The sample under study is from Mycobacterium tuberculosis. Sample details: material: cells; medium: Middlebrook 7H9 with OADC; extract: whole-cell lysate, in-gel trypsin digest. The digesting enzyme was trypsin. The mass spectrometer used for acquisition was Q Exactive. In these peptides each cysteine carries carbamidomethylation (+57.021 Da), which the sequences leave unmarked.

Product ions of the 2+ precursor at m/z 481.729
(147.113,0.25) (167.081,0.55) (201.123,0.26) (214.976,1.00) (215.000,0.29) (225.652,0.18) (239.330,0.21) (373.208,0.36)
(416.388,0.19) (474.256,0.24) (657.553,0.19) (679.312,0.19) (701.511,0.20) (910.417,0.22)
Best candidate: EMDITPEK (0.90)
Modifications: none
Theoretical neutral mass: 961.4426 Da
Matched intensity: 20%
Backbone bonds with an ion: 3 of 7
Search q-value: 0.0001
Species: Mycobacterium tuberculosis
Fragment ions:
y1	147.113
y3	373.208
y4	474.256